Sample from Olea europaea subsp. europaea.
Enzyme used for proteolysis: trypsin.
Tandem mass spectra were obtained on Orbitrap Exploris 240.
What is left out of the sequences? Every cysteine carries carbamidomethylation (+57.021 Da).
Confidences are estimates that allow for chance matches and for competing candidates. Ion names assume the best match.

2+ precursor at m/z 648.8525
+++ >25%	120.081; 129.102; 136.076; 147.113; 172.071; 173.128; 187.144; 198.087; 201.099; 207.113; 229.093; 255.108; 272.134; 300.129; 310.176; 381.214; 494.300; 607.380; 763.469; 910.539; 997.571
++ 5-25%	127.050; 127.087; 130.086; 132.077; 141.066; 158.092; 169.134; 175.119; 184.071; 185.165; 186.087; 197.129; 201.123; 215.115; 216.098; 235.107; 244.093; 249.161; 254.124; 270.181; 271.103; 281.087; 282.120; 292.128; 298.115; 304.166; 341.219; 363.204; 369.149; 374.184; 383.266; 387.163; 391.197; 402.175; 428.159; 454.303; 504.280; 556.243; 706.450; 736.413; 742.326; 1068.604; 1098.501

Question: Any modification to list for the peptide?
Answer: No, there is none to report.

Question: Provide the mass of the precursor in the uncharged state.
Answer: 1295.690 Da. Working: subtract the proton mass 1.00728 from the m/z, then multiply by 2.

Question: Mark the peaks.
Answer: y1 147.113; y2 310.176; y3 381.214; y4 494.300; y5 607.380; y6 706.450; y7 763.469; y8 910.539; y9 997.571; y10 1068.604; b3 172.071; b4 229.093; b5 300.129; b6 387.163; y1-18 129.102; y1-17 130.086; y3-18 363.204; b5-18 282.120; b6-18 369.149; a4 201.099; a5 272.134; internal-GGA 186.087; internal-GAS-18 198.087; internal-SF-28 207.113; internal-GAS 216.098; internal-SF 235.107; internal-GVI 270.181; internal-SFG 292.128; internal-FGV 304.166; internal-GVIL 383.266; internal-SFGV 391.197; imm. F 120.081; imm. Y 136.076

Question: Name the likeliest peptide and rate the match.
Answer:
* GGGGASFGVILAYK: almost certain

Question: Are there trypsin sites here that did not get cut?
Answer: No site was missed.

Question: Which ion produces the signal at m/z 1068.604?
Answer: The m/z 1068.604 peak is y10, meaning the last 10 residues (ASFGVILAYK), charge 1+.

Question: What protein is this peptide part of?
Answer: Berberine bridge enzyme-like 21 (OLEA9_A020299, A0A8S0RWJ1), residues 229 to 242 (not unique: other genes encoding it, 2).